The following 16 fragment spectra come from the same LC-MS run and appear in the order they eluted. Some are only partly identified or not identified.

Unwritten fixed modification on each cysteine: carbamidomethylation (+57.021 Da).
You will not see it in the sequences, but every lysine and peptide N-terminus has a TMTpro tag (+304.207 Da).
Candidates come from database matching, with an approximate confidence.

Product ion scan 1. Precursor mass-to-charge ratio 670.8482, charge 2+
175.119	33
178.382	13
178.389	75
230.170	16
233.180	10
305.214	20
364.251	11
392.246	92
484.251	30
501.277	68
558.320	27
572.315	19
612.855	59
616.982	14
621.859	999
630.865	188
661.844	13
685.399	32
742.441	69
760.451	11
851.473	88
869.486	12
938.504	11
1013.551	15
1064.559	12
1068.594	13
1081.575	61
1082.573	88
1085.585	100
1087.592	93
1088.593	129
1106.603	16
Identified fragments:
  175.119 y1+
  501.277 y4+
  572.315 y5+
  685.399 y6+
  392.246 b1+
  484.251 y4-NH3+
  851.473 y8-H3PO4+
  558.320 b3-H3PO4+
  742.441 b5-H3PO4+
  1068.594 b8-H3PO4+
  364.251 a1+
  621.859 precursor-H3PO4++
  661.844 precursor-H2O++
  305.214 whole tag
Candidate peptides:
1. SPS(+79.97)LAPTQR [low, 55%]
2. S(+79.97)PSLAPTQR [low, 45%]
The fragments leave the site open.

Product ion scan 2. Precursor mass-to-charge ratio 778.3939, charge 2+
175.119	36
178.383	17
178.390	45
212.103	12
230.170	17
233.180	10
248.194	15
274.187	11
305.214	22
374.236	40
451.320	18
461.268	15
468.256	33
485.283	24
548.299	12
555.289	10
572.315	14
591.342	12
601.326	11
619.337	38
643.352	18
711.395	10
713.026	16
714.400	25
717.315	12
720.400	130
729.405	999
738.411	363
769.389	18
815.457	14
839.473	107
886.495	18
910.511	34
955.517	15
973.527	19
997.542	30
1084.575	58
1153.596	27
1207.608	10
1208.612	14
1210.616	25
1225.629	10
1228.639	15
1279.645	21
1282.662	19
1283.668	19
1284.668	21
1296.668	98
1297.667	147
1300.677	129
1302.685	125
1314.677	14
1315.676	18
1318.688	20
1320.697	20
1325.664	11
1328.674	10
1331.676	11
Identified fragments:
  175.119 y1+
  274.187 y2+
  485.283 y4+
  572.315 y5+
  643.352 y6+
  839.473 y8+
  910.511 y9+
  997.542 y10+
  1084.575 y11+
  717.315 b4+
  468.256 y4-NH3+
  555.289 y5-NH3+
  461.268 b2-H3PO4+
  548.299 b3-H3PO4+
  619.337 b4-H3PO4+
  815.457 b6-H3PO4+
  886.495 b7-H3PO4+
  973.527 b8-H3PO4+
  729.405 precursor-H3PO4++
  769.389 precursor-H2O++
  212.103 int. PN
  305.214 whole tag
Candidate peptides:
1. S(+79.97)SSAPVASPNVR [high, 98%]

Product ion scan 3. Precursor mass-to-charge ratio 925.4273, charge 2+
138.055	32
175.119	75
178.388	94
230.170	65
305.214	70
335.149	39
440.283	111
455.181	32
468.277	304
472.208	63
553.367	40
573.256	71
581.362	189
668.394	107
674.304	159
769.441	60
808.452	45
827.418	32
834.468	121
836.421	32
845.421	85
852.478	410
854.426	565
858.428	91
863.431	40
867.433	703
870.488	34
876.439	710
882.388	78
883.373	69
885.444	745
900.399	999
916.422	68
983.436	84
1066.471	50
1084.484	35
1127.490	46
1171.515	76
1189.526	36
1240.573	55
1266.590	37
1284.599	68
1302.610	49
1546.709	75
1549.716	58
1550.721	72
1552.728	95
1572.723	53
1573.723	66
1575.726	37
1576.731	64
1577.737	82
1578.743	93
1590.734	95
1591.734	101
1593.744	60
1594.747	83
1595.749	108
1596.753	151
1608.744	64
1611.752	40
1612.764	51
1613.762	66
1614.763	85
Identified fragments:
  175.119 y1+
  335.149 y2+
  472.208 y3+
  573.256 y4+
  674.304 y5+
  900.399 y7+
  468.277 b1+
  581.362 b2+
  668.394 b3+
  769.441 b4+
  455.181 y3-NH3+
  882.388 y7-H2O+
  883.373 y7-NH3+
  983.436 y8-H3PO4+
  1084.484 y9-H3PO4+
  1171.515 y10-H3PO4+
  1284.599 y11-H3PO4+
  852.478 b5-H3PO4+
  440.283 a1+
  553.367 a2+
  876.439 precursor-H3PO4++
  916.422 precursor-H2O++
  305.214 whole tag
Candidate peptides:
1. YLSTT(+79.97)PETTHCR [high, 99%]

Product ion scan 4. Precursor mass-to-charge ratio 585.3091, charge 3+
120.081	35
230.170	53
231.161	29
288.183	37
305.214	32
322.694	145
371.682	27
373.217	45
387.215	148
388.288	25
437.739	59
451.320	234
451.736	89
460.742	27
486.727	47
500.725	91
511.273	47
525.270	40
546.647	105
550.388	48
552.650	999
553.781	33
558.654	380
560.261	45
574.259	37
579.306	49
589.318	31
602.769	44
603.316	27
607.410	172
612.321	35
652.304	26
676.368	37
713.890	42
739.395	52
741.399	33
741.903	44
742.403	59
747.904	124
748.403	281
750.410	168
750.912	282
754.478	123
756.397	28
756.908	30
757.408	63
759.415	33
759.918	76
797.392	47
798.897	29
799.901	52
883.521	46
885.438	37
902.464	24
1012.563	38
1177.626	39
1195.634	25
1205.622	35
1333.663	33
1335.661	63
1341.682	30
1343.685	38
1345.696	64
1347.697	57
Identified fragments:
  451.320 y1+
  550.388 y2+
  607.410 y3+
  754.478 y4+
  883.521 y5+
  1012.563 y6+
  231.161 b1++
  288.183 b2++
  371.682 b3++
  500.725 b5++
  574.259 b6++
  602.769 b7++
  652.304 b8++
  1195.634 y8-H3PO4+
  322.694 b3-H3PO4++
  387.215 b4-H3PO4++
  902.464 b5-H3PO4+
  451.736 b5-H3PO4++
  525.270 b6-H3PO4++
  553.781 b7-H3PO4++
  1205.622 b8-H3PO4+
  603.316 b8-H3PO4++
  552.650 precursor-H3PO4+++
  579.306 precursor-H2O+++
  120.081 immonium F
  305.214 whole tag
Candidate peptides:
1. RNS(+79.97)EEFGVK [high, 99%]

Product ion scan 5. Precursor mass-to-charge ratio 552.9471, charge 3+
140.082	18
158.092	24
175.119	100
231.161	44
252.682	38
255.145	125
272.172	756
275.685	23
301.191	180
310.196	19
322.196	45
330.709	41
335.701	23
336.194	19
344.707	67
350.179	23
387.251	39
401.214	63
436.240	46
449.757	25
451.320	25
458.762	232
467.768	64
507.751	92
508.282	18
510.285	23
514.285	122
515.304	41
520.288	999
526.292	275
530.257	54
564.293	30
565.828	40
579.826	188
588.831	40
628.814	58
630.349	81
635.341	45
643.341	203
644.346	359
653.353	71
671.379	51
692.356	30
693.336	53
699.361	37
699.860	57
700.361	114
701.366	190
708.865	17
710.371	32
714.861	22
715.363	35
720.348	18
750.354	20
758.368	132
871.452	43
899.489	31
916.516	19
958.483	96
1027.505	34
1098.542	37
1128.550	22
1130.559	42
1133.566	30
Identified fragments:
  175.119 y1+
  272.172 y2+
  401.214 y3+
  530.257 y4+
  643.341 y5+
  758.368 y6+
  871.452 y7+
  958.483 y8+
  231.161 b1++
  350.179 b3++
  507.751 b6++
  564.293 b7++
  628.814 b8++
  693.336 b9++
  158.092 y1-NH3+
  255.145 y2-NH3+
  1027.505 y9-H3PO4+
  1098.542 y10-H3PO4+
  301.191 b3-H3PO4++
  344.707 b4-H3PO4++
  916.516 b6-H3PO4+
  458.762 b6-H3PO4++
  515.304 b7-H3PO4++
  579.826 b8-H3PO4++
  644.346 b9-H3PO4++
  520.288 precursor-H3PO4+++
Candidate peptides:
1. RAS(+79.97)SLDLEEPR [high, 98%]

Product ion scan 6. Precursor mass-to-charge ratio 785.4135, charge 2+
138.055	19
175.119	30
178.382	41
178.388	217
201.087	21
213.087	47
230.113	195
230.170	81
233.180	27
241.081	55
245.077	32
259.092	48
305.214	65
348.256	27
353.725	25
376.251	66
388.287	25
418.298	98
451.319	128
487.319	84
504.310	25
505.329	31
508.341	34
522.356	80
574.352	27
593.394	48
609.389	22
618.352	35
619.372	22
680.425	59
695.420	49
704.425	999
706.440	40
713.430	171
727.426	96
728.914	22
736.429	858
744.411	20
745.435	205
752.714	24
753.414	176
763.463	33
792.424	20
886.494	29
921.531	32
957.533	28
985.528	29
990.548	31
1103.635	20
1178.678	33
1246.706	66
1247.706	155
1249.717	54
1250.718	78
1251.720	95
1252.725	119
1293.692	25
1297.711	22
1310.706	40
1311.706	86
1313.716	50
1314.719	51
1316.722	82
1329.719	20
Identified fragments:
  451.319 y1+
  522.356 y2+
  593.394 y3+
  680.425 y4+
  985.528 y7+
  418.298 b1+
  505.329 y2-NH3+
  763.463 y5-CH4SO+
  921.531 y7-CH4SO+
  487.319 b2-H3PO4+
  574.352 b3-H3PO4+
  792.424 b5-H3PO4+
  736.429 precursor-H3PO4++
  753.414 precursor-CH4SO++
  230.113 int. SAA
  305.214 whole tag
Candidate peptides:
1. LS(+79.97)SAM(+15.99)SAAK [medium, 80%]
2. LSS(+79.97)AM(+15.99)SAAK [very low, 20%]
The fragments leave the site open.

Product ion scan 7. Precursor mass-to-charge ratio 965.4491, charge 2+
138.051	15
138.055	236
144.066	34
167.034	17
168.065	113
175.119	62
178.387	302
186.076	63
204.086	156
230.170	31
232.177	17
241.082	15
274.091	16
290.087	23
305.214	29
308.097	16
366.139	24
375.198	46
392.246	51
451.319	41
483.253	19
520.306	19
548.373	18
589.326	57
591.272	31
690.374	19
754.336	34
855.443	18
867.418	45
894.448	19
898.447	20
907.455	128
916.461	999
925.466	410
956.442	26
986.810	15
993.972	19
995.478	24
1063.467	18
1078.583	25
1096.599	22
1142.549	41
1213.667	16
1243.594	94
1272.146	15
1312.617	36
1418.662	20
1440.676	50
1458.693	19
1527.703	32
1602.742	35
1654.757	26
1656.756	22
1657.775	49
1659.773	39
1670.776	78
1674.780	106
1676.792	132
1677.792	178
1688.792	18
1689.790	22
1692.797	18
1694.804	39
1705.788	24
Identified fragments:
  175.119 y1+
  375.198 y3+
  591.272 y5+
  754.336 y6+
  867.418 y7+
  995.478 y8+
  1142.549 y9+
  1243.594 y10+
  392.246 b1+
  520.306 b2+
  1063.467 b6+
  1312.617 y11-H3PO4+
  1440.676 y12-H3PO4+
  589.326 b3-H3PO4+
  690.374 b4-H3PO4+
  1078.583 b7-H3PO4+
  916.461 precursor-H3PO4++
  956.442 precursor-H2O++
  305.214 whole tag
Candidate peptides:
1. SQS(+79.97)TFQLYSEAER [high, 98%]

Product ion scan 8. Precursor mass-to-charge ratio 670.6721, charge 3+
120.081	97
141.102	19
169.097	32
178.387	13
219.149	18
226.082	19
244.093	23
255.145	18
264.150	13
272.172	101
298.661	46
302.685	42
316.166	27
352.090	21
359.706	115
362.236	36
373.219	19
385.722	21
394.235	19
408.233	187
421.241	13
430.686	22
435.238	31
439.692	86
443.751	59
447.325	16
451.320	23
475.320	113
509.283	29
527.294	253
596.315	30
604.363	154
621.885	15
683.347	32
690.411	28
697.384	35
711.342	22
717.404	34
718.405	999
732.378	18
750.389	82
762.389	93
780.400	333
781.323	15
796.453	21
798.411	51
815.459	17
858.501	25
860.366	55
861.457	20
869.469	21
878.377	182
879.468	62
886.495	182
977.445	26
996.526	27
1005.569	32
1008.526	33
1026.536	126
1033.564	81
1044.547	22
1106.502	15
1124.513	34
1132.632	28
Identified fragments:
  272.172 y2+
  373.219 y3+
  527.294 y5+
  264.150 y5++
  781.323 y7+
  878.377 y8+
  439.692 y8++
  977.445 y9+
  1124.513 y10+
  362.236 b1+
  475.320 b2+
  604.363 b3+
  718.405 b4+
  815.459 b5+
  886.495 b6+
  1033.564 b7+
  1132.632 b8+
  255.145 y2-NH3+
  509.283 y5-H2O+
  596.315 y6-H3PO4+
  298.661 y6-H3PO4++
  683.347 y7-H3PO4+
  780.400 y8-H3PO4+
  860.366 y8-H2O+
  430.686 y8-H2O++
  879.468 y9-H3PO4+
  1026.536 y10-H3PO4+
  1106.502 y10-H2O+
  869.469 b6-NH3+
  447.325 a2+
  690.411 a4+
  858.501 a6+
  1005.569 a7+
  141.102 int. PA-CO
  169.097 int. PA
  226.082 int. EN-H2O
  244.093 int. EN
  316.166 int. PAF
  352.090 int. PSS(+79.97)
  120.081 immonium F
Candidate peptides:
1. GIENPAFVPSS(+79.97)PGTPR [high, 98%]

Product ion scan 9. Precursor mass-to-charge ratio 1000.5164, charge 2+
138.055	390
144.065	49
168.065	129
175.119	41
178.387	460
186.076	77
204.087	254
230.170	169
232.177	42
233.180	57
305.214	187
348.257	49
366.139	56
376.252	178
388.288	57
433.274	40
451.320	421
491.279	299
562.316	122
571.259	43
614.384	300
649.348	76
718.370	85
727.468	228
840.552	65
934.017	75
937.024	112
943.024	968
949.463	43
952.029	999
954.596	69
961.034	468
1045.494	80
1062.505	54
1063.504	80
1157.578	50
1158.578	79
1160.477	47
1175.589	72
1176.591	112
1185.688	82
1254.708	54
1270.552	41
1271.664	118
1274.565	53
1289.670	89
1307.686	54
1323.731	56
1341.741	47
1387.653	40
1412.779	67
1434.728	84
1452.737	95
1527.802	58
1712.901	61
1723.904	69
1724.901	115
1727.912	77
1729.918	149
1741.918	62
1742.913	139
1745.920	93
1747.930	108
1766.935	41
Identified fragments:
  451.320 y1+
  614.384 y2+
  727.468 y3+
  840.552 y4+
  954.596 y5+
  376.252 b1+
  491.279 b2+
  562.316 b3+
  649.348 b4+
  1160.477 b8+
  718.370 b5-H3PO4+
  1062.505 b8-H3PO4+
  1175.589 b9-H3PO4+
  348.257 a1+
  305.214 whole tag
Candidate peptides:
1. ADASS(+79.97)TENILYK [medium, 70%]
2. ADASST(+79.97)ENILYK [very low, 20%]
3. ADAS(+79.97)STENILYK [very low, 10%]
The fragments leave the site open.

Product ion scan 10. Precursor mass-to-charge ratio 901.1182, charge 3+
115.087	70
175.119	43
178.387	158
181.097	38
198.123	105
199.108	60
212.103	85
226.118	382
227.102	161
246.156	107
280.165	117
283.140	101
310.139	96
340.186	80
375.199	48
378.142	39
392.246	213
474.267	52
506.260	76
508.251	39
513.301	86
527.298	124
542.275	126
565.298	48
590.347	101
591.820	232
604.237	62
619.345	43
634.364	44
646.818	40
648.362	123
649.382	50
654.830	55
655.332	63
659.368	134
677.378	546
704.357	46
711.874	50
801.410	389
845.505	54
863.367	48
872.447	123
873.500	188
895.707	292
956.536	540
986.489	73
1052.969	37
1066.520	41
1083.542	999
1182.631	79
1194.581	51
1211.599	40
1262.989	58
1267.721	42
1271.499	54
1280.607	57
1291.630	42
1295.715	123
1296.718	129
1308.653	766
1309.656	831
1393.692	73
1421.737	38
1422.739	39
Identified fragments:
  175.119 y1+
  246.156 y2+
  375.199 y3+
  474.267 y4+
  704.357 y6+
  801.410 y7+
  872.447 y8+
  986.489 y9+
  1083.542 y10+
  542.275 y10++
  1211.599 y11+
  1308.653 y12+
  654.830 y12++
  1421.737 y13+
  392.246 b1+
  590.347 b3+
  677.378 b4+
  873.500 b6+
  1280.607 b9+
  1393.692 b10+
  1066.520 y10-NH3+
  1194.581 y11-NH3+
  1291.630 y12-NH3+
  659.368 b4-H2O+
  956.536 b7-H3PO4+
  1182.631 b9-H3PO4+
  1295.715 b10-H3PO4+
  649.382 a4+
  845.505 a6+
  181.097 int. PT-H2O
  198.123 int. PQ-CO
  199.108 int. PT
  212.103 int. PN
  226.118 int. PQ
  227.102 int. PE
  283.140 int. PNA
  340.186 int. PEL
  378.142 int. PVT(+79.97)
  508.251 int. PQPNA
  565.298 int. PELPQ
  604.237 int. PVT(+79.97)PE
  655.332 y12++ 13C
  1296.718 b10-H3PO4+ 13C
  1309.656 y12+ 13C
  1422.739 y13+ 13C
Candidate peptides:
1. SPTSPVT(+79.97)PELPQPNAPTEVEAR [high, 99%]

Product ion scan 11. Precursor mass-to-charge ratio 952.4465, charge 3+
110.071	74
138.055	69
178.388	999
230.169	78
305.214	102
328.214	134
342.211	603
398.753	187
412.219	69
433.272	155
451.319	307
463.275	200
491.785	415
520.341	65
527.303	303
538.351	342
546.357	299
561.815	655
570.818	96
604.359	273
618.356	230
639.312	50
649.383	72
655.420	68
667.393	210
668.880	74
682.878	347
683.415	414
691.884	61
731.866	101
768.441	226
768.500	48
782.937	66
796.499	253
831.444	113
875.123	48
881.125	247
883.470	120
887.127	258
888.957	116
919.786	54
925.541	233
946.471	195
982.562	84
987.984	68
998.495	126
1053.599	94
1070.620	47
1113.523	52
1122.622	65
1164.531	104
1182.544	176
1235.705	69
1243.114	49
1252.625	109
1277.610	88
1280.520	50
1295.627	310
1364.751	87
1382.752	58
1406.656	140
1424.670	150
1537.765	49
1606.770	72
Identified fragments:
  451.319 y1+
  538.351 y2+
  667.393 y3+
  768.441 y4+
  883.470 y5+
  998.495 y6+
  1113.523 y7+
  1280.520 y8+
  433.272 b1+
  546.357 b2+
  683.415 b3+
  342.211 b3++
  796.499 b4+
  398.753 b4++
  925.541 b5+
  463.275 b5++
  982.562 b6+
  491.785 b6++
  1053.599 b7+
  527.303 b7++
  731.866 b10++
  520.341 y2-H2O+
  649.383 y3-H2O+
  1182.544 y8-H3PO4+
  1295.627 y9-H3PO4+
  1424.670 y10-H3PO4+
  1537.765 y11-H3PO4+
  1122.622 b8-H3PO4+
  561.815 b8-H3PO4++
  1235.705 b9-H3PO4+
  618.356 b9-H3PO4++
  1364.751 b10-H3PO4+
  682.878 b10-H3PO4++
  655.420 a3+
  768.500 a4+
  919.786 precursor-H3PO4+++
  110.071 immonium H
  305.214 whole tag
Candidate peptides:
1. QLHIEGAS(+79.97)LELS(+79.97)DDDTESK [high, 99%]

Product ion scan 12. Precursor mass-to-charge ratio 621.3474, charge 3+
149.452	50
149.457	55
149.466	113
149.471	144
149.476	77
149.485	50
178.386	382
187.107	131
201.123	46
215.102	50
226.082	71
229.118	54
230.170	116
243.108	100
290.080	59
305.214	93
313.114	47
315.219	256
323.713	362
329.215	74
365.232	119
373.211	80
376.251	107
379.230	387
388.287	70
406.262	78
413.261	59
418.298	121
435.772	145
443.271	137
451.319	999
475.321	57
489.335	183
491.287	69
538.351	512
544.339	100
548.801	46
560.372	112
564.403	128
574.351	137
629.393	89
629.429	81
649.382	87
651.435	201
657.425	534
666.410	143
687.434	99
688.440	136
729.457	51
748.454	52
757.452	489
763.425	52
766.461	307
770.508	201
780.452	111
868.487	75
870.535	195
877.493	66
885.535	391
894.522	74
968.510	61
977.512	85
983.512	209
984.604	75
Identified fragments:
  451.319 y1+
  564.403 y2+
  651.435 y3+
  766.461 y4+
  894.522 y5+
  376.251 b1+
  489.335 b2+
  560.372 b3+
  968.510 b6+
  748.454 y4-H2O+
  877.493 y5-NH3+
  629.393 b4-H3PO4+
  757.452 b5-H3PO4+
  870.535 b6-H3PO4+
  305.214 whole tag
Candidate peptides:
1. ALAS(+79.97)QLQDSLK [high, 99%]
Another precursor seems to contribute: IGS(+79.97)LIDVNQSK/3 at m/z 621.35, with b2+ 475.321, y2+ 538.351, y3+ 666.410, y4+ 780.452, b5+ 868.487, b6+ 983.512

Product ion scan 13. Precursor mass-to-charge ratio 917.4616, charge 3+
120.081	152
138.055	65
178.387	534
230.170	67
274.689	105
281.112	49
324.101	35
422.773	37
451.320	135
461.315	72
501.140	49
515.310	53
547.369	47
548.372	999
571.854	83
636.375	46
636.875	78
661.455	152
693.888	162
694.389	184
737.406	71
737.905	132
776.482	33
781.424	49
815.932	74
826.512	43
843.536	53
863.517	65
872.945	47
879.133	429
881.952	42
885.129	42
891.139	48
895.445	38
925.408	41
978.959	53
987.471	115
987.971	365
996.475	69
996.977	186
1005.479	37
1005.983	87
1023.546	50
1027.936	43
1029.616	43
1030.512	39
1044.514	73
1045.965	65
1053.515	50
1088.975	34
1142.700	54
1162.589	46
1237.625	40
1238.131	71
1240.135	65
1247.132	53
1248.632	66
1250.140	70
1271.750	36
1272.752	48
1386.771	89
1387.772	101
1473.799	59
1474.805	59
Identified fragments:
  451.320 y1+
  548.372 y2+
  274.689 y2++
  661.455 y3+
  776.482 y4+
  863.517 y5+
  1023.546 y6+
  461.315 b1+
  843.536 b5+
  1029.616 b6+
  515.310 b6++
  1142.700 b7+
  571.854 b7++
  1271.750 b8+
  636.375 b8++
  1386.771 b9+
  693.888 b9++
  1473.799 b10+
  737.406 b10++
  826.512 b5-NH3+
  895.445 b13-H3PO4++
  996.475 b15-H3PO4++
  694.389 b9++ 13C
  1272.752 b8+ 13C
  1387.772 b9+ 13C
  1474.805 b10+ 13C
Candidate peptides:
1. RPTLAWLEDSSS(+79.97)CSDIPK [low, 55%]
2. RPTLAWLEDSS(+79.97)SCSDIPK [low, 40%]
The fragments leave the site open.

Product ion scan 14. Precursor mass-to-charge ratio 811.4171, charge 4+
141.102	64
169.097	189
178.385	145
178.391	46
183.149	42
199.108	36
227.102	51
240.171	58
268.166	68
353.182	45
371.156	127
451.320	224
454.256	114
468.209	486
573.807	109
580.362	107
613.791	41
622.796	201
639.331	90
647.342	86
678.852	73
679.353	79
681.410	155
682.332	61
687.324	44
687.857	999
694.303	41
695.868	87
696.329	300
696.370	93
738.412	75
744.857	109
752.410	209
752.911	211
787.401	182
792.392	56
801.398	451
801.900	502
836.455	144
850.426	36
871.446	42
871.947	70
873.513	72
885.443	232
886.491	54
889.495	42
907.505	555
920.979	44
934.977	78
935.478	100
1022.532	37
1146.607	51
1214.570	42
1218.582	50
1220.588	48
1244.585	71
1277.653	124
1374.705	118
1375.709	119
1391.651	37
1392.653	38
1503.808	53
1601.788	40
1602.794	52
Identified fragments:
  451.320 y1+
  580.362 y2+
  681.410 y3+
  907.505 y5+
  454.256 y5++
  1022.532 y6+
  1277.653 y9+
  639.331 y9++
  1374.705 y10+
  687.857 y10++
  1244.585 b8+
  622.796 b8++
  1391.651 b9+
  696.329 b9++
  744.857 b10++
  1601.788 b11+
  801.398 b11++
  885.443 b13++
  934.977 b14++
  889.495 y5-H2O+
  678.852 y10-H2O++
  873.513 b5-H3PO4+
  1146.607 b8-H3PO4+
  573.807 b8-H3PO4++
  613.791 b8-H2O++
  647.342 b9-H3PO4++
  687.324 b9-H2O++
  695.868 b10-H3PO4++
  1503.808 b11-H3PO4+
  752.410 b11-H3PO4++
  792.392 b11-H2O++
  836.455 b13-H3PO4++
  141.102 int. PA-CO
  169.097 int. PA
  199.108 int. PE-CO
  227.102 int. PE
  268.166 int. PAV
  353.182 int. PPGT
  371.156 int. PGTD
  468.209 int. PPGTD
  679.353 y10-H2O++ 13C
  696.370 b10-H3PO4++ 13C
  752.911 b11-H3PO4++ 13C
  801.900 b11++ 13C
  935.478 b14++ 13C
  1375.709 y10+ 13C
  1392.653 b9+ 13C
  1602.794 b11+ 13C
Candidate peptides:
1. LTRES(+79.97)GTDFPIPAVPPGTDPETEK [low, 60%]
2. LTRESGT(+79.97)DFPIPAVPPGTDPETEK [very low, 20%]
3. LT(+79.97)RESGTDFPIPAVPPGTDPETEK [very low, 15%]
The fragments leave the site open.

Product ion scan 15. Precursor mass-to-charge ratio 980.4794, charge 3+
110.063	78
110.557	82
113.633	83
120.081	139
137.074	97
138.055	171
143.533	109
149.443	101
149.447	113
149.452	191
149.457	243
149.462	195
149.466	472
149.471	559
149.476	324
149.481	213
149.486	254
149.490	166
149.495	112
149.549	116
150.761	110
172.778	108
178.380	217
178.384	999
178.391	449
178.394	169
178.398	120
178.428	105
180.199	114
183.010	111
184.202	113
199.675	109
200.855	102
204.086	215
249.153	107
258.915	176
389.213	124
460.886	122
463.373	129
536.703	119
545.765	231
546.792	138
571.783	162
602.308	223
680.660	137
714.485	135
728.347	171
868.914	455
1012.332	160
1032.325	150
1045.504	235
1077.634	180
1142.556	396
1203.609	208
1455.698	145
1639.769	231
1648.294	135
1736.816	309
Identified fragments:
  1045.504 y9+
  1142.556 y10+
  571.783 y10++
  1455.698 y13+
  728.347 y13++
  1639.769 y15+
  1736.816 y16+
  868.914 y16++
  545.765 b6++
  1203.609 b7+
  602.308 b7++
  120.081 immonium F
Candidate peptides:
1. SRS(+79.97)DLFLPPSPESPPSWGDNLTR [low, 55%]
2. S(+79.97)RSDLFLPPSPESPPSWGDNLTR [very low, 35%]
The fragments leave the site open.

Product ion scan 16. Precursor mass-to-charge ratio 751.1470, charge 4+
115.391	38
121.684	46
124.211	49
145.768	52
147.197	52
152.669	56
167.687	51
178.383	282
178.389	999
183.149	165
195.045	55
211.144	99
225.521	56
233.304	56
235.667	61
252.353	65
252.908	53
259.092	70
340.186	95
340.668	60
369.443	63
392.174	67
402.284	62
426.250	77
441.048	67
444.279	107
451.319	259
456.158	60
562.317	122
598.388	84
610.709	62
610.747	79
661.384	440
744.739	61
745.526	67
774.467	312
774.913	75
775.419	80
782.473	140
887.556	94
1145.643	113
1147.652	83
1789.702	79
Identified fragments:
  451.319 y1+
  598.388 y2+
  782.473 y4+
  562.317 b3+
  661.384 b4+
  774.467 b5+
  887.556 b6+
  1145.643 b8+
  426.250 y5-H3PO4++
  774.913 y12-H3PO4++
  340.186 int. EPL
  775.419 y12-H3PO4++ 13C
Candidate peptides:
1. GAEVLLEEPLPLETAGES(+79.97)PSFK [fairly high, 90%]

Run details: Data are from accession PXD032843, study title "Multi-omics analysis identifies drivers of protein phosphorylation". In terms of species, the sample is from Mus musculus. Conditions of this sample: strain: Collaborative Cross strains (mixed in multiplex); material: kidney; treatment: fasted 6 hours; extract: Fe-NTA phosphopeptide enrichment; multiplexed samples: male and female mice of 58 Collaborative Cross strains plus pooled reference. The proteins were cleaved with trypsin. MS2 fragmentation method: HCD.